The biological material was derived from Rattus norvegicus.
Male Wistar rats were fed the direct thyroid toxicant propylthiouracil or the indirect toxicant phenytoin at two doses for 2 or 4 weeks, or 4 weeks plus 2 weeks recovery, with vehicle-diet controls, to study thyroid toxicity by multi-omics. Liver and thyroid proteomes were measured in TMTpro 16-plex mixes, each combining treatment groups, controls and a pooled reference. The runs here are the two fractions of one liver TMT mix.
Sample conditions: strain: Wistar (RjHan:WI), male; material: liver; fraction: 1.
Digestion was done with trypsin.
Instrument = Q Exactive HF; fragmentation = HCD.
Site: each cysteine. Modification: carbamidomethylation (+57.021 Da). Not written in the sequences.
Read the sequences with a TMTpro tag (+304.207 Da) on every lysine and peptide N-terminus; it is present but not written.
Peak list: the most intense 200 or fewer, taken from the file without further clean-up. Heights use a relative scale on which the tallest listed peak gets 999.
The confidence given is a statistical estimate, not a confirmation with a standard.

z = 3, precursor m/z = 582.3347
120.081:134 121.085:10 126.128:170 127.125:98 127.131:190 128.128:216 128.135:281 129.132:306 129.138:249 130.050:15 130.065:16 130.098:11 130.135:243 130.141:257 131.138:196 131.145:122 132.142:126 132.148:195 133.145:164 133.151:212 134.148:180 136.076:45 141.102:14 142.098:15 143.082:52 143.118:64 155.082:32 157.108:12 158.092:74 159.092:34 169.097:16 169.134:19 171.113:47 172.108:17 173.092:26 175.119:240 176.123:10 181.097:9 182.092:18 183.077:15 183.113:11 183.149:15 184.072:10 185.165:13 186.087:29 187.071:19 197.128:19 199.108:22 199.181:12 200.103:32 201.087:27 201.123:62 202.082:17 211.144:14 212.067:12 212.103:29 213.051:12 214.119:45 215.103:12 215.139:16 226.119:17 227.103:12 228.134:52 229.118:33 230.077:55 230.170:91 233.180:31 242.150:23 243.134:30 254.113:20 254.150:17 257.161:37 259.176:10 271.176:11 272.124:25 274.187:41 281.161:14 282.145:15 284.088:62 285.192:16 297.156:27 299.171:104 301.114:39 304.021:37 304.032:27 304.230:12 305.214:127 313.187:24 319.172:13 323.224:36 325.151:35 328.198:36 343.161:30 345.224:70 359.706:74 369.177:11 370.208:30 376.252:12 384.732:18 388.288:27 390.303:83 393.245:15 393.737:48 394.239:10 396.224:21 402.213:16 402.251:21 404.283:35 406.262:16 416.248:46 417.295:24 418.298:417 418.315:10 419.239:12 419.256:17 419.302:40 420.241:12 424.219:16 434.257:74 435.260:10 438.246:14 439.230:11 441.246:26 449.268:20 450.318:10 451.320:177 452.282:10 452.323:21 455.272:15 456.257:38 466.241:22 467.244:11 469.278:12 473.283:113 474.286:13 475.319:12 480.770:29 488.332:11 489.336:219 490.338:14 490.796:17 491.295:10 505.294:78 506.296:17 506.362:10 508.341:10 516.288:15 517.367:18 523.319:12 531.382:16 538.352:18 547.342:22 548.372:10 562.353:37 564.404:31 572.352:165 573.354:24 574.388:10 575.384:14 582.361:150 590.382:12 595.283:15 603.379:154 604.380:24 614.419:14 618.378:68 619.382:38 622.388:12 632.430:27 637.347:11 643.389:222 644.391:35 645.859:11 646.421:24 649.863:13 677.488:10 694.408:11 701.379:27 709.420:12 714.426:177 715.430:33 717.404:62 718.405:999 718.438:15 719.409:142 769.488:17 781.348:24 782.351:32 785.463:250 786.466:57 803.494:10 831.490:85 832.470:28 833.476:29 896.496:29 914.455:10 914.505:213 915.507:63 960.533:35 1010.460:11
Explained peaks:
y1 +R	175.119
y2 +V	274.187
y3 +A	345.224
y4 +Q	473.283
y5 +V	572.352
y6 +A	643.389
y7 +A	714.426
y8 +A	785.463
y9 +E	914.505
b1 +L	418.298
b2 +A	489.336
b3 +N	603.379
b4 +D	718.405
b5 +I	831.490
b6 +E	960.533
y1-H2O	157.108
y1-NH3	158.092
y2-NH3	257.161
y3-NH3	328.198
y4-H2O	455.272
y4-NH3	456.257
y9-H2O	896.496
y10-H2O++	505.294
b4-NH3	701.379
a1	390.303
a3	575.384
a5	803.494
int(AA)	143.082
int(AV-CO)	143.118
int(AV)	171.113
int(QA-CO)	172.108
int(EA-CO)	173.092
int(EA-H2O)	183.077
int(AN)	186.087
int(QA)	200.103
int(EA)	201.087
int(DI-CO)	201.123
int(ND-CO)	202.082
int(AAA)	214.119
int(IE-CO)	215.139
int(VQ)	228.134
int(DI)	229.118
int(ND)	230.077
int(AAV)	242.150
int(IE)	243.134
int(EAA-H2O)	254.113
int(EAA)	272.124
int(AVQ)	299.171
int(AND)	301.114
int(AAAV)	313.187
int(NDI)	343.161
int(AAVQ)	370.208
whole tag	305.214
reporter ion	126.128
reporter ion	127.125
reporter ion	127.131
reporter ion	128.128
reporter ion	128.135
reporter ion	129.132
reporter ion	129.138
reporter ion	130.135
reporter ion	130.141
reporter ion	131.138
reporter ion	131.145
reporter ion	132.142
reporter ion	132.148
reporter ion	133.145
reporter ion	133.151
reporter ion	134.148
y1 isotope	176.123
y4 isotope	474.286
b2 isotope	490.338
y5 isotope	573.354
b3 isotope	604.380
y6 isotope	644.391
y7 isotope	715.430
b4 isotope	719.409
y8 isotope	786.466
y9 isotope	915.507
Possible peptides:
  LANDIEAAAVQAVR | very high, 99%
Molecular formula: C69[13C]7H130N20[15N]2O24; Calculated monoisotopic mass: 1743.9804 Da; Precursor mass error: +1.1 ppm; Cleavages seen: 13 of 13; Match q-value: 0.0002; Protein's organism: Rattus norvegicus; Neutral mass: 1743.982 Da; Residues whose order the peaks leave open: none